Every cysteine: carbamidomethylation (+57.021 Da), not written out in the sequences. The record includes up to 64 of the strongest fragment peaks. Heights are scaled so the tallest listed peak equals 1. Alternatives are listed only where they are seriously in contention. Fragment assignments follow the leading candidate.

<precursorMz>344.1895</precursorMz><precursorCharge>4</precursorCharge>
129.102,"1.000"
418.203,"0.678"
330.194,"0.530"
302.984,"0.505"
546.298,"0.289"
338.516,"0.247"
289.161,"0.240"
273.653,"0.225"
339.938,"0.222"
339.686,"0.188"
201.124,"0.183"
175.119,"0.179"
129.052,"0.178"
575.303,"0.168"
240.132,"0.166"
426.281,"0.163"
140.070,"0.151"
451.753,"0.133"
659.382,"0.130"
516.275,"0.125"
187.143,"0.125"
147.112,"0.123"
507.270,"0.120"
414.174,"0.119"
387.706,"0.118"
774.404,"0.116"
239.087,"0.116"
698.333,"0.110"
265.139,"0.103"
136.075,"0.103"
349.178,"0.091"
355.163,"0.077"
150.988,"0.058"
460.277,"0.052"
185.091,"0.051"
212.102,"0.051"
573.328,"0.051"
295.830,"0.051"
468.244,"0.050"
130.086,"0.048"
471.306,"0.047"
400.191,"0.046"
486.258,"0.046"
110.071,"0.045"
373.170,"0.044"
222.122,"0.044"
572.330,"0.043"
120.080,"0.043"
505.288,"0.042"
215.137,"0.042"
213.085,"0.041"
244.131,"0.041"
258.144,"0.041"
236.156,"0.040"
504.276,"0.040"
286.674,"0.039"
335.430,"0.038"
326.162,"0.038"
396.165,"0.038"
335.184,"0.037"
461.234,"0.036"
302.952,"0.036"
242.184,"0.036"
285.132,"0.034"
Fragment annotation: 175.119 is y1 +R, 289.161 is y2 +N, 418.203 is y3 +E, 546.298 is y4 +K, 273.653 is y4^2+, 659.382 is y5 +L, 330.194 is y5^2+, 774.404 is y6 +D, 387.706 is y6^2+, 451.753 is y7^2+ +K, 516.275 is y8^2+ +E, 400.191 is y3-H2O, 265.139 is y4-NH3^2+, 507.270 is y8-H2O^2+, 212.102 is b2-H2O, 213.085 is b2-NH3, 698.333 is b6-NH3, 349.178 is b6-H2O^2+, 339.686 is prec-H2O^4+, 187.143 is internal TL-CO, 215.137 is internal TL, 240.132 is internal EK-H2O, 242.184 is internal LK, 244.131 is internal KD, 258.144 is internal EK, 355.163 is internal EKD-H2O, 373.170 is internal EKD, 339.938 is prec-H2O^4+ iso1
Candidates, best first:
  QTLEKDLKENR (99%)
Modifications: none | Theoretical neutral mass: 1372.7310 Da | Error: -1.6 ppm | Share of listed intensity explained: 51% | Cleavages seen: 8 of 10 | Precursor neutral mass: 1372.729 Da | Stretches of unproven order: Q1-L3

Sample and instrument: Sample source (organism): Homo sapiens. Digestion of the proteins employed trypsin. The technique used to fragment the peptides was HCD.